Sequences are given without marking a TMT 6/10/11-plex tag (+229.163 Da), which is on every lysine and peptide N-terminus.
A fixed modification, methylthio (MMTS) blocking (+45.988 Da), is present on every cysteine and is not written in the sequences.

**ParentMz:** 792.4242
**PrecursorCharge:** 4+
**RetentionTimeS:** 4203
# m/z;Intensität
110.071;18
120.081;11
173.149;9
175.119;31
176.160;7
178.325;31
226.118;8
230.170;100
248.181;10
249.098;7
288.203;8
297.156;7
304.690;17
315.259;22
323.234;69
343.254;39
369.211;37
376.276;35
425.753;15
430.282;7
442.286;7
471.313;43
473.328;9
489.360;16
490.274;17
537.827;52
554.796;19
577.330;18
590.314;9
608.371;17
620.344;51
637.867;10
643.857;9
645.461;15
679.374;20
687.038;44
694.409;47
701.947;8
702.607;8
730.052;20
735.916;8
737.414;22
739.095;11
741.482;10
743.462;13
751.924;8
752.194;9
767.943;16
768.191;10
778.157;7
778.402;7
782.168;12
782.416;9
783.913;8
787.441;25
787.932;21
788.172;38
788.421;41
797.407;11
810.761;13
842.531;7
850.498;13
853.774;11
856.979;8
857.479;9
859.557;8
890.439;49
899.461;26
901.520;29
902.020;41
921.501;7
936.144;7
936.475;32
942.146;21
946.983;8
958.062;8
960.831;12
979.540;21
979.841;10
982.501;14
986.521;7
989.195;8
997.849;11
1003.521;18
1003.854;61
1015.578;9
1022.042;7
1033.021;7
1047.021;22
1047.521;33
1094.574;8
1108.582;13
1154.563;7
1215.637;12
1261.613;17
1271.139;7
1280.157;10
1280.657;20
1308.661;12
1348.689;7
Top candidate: IQHELEEAEERADIAESQVN[Deamidated]KLR, tentative / LQHELEEAEERADIAESQVN[Deamidated]KLR, tentative
Matched peaks (first sequence):
175.119: y1+ +R
288.203: y2+ +L
645.461: y3+ +K
323.234: y3++
859.557: y5+ +VN[Deamidated]
430.282: y5++
537.827: y7++ +SQ
637.867: y9++ +AE
694.409: y10++ +I
751.924: y11++ +D
787.441: y12++ +A
577.330: y13+++ +R
620.344: y14+++ +E
687.038: y16+++ +AE
1094.574: y17++ +E
730.052: y17+++
1215.637: y19++ +LE
810.761: y19+++
1280.157: y20++ +E
853.774: y20+++
1348.689: y21++ +H
899.461: y21+++
942.146: y22+++ +Q
343.254: b1+ +I
471.313: b2+ +Q
608.371: b3+ +H
304.690: b3++
737.414: b4+ +E
369.211: b4++
850.498: b5+ +L
425.753: b5++
979.540: b6+ +E
490.274: b6++
1108.582: b7+ +E
554.796: b7++
590.314: b8++ +A
1308.661: b9+ +E
797.407: b11++ +ER
890.439: b13++ +AD
946.983: b14++ +I
982.501: b15++ +A
1047.021: b16++ +E
1154.563: b18++ +SQ
1261.613: b20++ +VN[Deamidated]
743.462: y4-NH3+
842.531: y5-NH3+
856.979: y13-NH3++
921.501: y14-NH3++
315.259: a1+
788.172: parent-NH3++++
110.071: imm(H)
230.170: intact tag
788.421: parent-NH3++++ 13C
857.479: y13-NH3++ 13C
1047.521: b16++ 13C
1280.657: y20++ 13C

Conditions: Biological source: Mus musculus. Digest: trypsin. The mass spectrometer was Orbitrap Fusion Lumos.